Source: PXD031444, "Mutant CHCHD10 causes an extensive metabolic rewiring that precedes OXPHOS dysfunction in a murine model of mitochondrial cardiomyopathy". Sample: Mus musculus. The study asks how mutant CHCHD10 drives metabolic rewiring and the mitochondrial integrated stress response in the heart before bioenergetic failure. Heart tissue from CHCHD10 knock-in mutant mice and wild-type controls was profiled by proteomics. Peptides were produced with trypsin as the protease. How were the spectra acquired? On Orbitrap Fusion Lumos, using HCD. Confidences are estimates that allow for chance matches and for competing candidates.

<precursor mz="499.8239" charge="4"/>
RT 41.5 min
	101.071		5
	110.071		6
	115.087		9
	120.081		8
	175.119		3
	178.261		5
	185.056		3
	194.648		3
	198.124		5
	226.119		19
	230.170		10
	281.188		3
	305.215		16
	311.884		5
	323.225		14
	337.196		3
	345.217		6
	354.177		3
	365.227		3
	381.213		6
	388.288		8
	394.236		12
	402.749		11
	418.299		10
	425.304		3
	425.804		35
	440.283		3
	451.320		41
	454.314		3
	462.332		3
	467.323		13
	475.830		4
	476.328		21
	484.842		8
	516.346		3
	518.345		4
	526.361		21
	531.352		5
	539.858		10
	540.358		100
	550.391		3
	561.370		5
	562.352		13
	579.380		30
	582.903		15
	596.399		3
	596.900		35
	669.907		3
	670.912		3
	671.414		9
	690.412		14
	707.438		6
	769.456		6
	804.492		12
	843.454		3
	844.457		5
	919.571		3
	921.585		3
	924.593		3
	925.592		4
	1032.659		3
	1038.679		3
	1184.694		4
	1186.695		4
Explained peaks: 101.071 immonium Q; 198.124 PQ-CO internal; 226.119 PQ internal; 305.215 intact tag; 354.177 PQQ internal; 394.236 y4-NH3++; 402.749 y4++; 418.299 b1; 425.804 b2++; 451.320 y1; 467.323 b3-H2O++; 476.328 b3++; 531.352 b4-H2O++; 540.358 b4++; 561.370 y2-H2O; 562.352 y2-NH3; 579.380 y2; 596.900 b5++; 690.412 y3-NH3; 707.438 y3; 804.492 y4
Best hit: [TMTpro]-LK[TMTpro]TQLPQQK[TMTpro] (very strong)
Formula: C72[13C]21H161N17[15N]6O23
Theoretical neutral mass: 1995.2662 Da
Explained intensity: 64%
Bonds covered: 8 of 8
Observed mass: 1995.266 Da
Residues the ladder does not order: none